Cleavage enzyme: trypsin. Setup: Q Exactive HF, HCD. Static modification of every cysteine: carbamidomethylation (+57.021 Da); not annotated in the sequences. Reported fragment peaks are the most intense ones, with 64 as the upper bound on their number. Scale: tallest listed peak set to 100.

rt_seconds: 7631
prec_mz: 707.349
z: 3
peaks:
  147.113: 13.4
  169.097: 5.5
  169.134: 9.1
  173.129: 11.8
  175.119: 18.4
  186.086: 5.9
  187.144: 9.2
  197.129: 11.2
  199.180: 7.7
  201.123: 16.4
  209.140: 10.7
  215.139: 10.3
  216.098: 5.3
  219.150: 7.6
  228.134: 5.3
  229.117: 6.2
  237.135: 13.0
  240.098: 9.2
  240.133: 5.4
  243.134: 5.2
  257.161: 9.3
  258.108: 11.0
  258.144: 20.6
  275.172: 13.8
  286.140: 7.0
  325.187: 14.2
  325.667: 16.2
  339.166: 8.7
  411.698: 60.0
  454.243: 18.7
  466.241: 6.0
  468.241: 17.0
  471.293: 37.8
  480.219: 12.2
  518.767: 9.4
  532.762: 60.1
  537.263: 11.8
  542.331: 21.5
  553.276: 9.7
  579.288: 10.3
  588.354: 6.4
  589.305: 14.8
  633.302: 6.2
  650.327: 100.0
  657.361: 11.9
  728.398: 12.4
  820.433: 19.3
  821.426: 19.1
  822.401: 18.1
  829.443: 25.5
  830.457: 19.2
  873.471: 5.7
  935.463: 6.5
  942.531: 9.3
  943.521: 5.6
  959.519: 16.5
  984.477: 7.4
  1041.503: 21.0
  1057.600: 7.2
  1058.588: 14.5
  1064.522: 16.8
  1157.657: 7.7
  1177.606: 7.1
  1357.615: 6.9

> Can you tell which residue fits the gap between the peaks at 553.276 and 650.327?
Gap: 97.051 | Match: proline (P) | Residue mass: 97.053

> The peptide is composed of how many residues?
19 amino acid residues.

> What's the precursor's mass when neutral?
2119.025 Da, from (m/z − 1.00728) × 3.

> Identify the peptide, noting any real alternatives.
1. DNIHVEIYGMQGIPSGAYR, probability 99%

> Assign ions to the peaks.
y1+ 175.12, int(SGA) 216.10, y6++ 325.67, y4+ 466.24, b4+ 480.22, y5+ 553.28, b5+ 579.29, y6-NH3+ 633.30, y6+ 650.33, y8+ 820.43, b7+ 821.43, b8+ 984.48, b9+ 1041.50, b12+ 1357.62
Probable co-eluting peptide: HVYHLGDIELLTADAPVQK (3+, m/z 707.05): y1+ 147.11, b2+ 237.14, y2+ 275.17, y4+ 471.29, y5+ 542.33, y6+ 657.36, y7+ 728.40, y8+ 829.44, y9+ 942.53, b9+ 1064.52, b10+ 1177.61